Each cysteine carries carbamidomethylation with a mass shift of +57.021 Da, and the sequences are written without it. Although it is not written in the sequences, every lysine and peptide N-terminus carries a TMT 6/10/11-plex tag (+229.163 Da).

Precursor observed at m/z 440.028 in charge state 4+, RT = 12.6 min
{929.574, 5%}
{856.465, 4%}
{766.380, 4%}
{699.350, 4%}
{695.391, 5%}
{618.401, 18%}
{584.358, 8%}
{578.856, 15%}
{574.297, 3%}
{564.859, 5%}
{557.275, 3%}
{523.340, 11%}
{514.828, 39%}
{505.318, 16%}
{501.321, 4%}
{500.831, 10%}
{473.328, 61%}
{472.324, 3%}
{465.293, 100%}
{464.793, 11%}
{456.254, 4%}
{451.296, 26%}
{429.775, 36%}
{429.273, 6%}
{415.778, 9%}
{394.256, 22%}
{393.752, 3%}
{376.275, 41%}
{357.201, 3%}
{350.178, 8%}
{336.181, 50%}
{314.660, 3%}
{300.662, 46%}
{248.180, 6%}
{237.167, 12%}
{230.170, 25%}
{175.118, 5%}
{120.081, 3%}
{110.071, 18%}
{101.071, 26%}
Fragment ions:
* 465.29 = b(5)++
* 473.33 = y(2)
* 376.28 = y(1)
* 514.83 = b(6)++
* 429.78 = b(4)++
* 101.07 = imm. Q
* 230.17 = intact tag
* 394.26 = b(3)++
* 578.86 = b(7)++
* 237.17 = y(2)++
* 584.36 = y(3)-NH3
* 929.57 = b(5)
Top candidate: KAEAAVQQPK
Confidence in the match: high, 99%
Not ruled out: none close
Mods: only the fixed ones; Bonds covered: 7 of 9; Organism: Gallus gallus; Neutral mass: 1756.083 Da; Order taken from the database: K1-E3

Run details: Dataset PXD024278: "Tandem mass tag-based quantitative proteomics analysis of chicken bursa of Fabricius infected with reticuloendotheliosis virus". The biological material was derived from Gallus gallus. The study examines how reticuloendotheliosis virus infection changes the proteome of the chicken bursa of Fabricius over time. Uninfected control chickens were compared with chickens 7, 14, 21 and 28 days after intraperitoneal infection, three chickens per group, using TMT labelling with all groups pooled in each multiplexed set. Sample details: strain: specific-pathogen-free chicken; material: bursa of Fabricius; fraction: 5. Proteins were proteolysed with trypsin. Fragment spectra were generated by HCD and measured on Q Exactive Plus.